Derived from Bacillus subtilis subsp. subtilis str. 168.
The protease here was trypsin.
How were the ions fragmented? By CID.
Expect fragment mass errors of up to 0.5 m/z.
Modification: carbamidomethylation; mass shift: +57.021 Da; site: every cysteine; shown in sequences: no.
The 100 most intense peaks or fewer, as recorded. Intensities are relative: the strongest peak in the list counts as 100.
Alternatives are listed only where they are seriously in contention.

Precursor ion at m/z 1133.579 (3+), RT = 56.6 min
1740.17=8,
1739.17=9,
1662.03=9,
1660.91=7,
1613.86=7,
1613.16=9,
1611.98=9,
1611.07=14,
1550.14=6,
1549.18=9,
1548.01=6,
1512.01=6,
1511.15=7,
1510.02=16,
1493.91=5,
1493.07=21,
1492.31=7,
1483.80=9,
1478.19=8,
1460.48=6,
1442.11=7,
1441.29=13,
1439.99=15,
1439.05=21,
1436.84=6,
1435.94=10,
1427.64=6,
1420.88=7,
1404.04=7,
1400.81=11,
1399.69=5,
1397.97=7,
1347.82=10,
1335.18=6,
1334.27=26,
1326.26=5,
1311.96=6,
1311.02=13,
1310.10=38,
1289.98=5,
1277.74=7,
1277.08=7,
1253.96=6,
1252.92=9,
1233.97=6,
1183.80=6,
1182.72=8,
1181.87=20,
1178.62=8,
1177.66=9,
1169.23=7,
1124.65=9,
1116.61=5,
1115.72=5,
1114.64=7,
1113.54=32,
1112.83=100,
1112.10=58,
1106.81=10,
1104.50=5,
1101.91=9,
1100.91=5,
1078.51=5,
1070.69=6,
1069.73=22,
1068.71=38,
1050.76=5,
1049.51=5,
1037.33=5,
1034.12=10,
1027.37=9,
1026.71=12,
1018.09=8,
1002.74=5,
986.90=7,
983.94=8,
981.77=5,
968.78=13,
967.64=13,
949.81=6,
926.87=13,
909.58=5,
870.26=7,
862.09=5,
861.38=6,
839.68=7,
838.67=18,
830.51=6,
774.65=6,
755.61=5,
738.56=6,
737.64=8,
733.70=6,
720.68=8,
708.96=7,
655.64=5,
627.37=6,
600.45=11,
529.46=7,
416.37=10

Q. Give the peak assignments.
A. 416.37 [y3 +LQR] | 529.46 [y4 +I] | 600.45 [y5 +A] | 737.64 [y6 +H] | 838.67 [y7 +T] | 967.64 [y8 +E] | 1068.71 [y9 +T] | 1181.87 [y10 +L] | 1252.92 [y11 +A] | 1310.10 [y12 +G] | 1439.05 [y13 +E] | 1510.02 [y14 +A] | 1611.07 [y15 +T] | 1739.17 [y16 +Q] | 870.26 [y16(2+)] | 926.87 [y17(2+) +I] | 1026.71 [y19(2+) +SL] | 1112.10 [y21(2+) +GI] | 1169.23 [y22(2+) +D] | 1277.08 [y24(2+) +SQ] | 1397.97 [y26(2+) +KN] | 1441.29 [y27(2+) +S] | 1034.12 [y29(3+) +M[Oxidation]A] | 733.70 [b7] | 1177.66 [b11] | 1347.82 [b13 +GI] | 1548.01 [b15 +SL] | 1660.91 [b16 +I] | 1435.94 [b28(2+)] | 1549.18 [b30(2+) +IL] | 1420.88 [y13-18] | 830.51 [b8-17] | 839.68 [y7+i] | 1069.73 [y9+i] | 1178.62 [b11+i] | 1182.72 [y10+i] | 1253.96 [y11+i] | 1311.02 [y12+i] | 1439.99 [y13+i] | 1511.15 [y14+i] | 1611.98 [y15+i] | 1740.17 [y16+i]

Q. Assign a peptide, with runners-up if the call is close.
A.
* GLEM[Oxidation]ASKNSQDGISLIQTAEGALTETHAILQR, 0.99

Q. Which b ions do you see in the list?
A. b7, b11, b13, b15, b16, b28 and b30.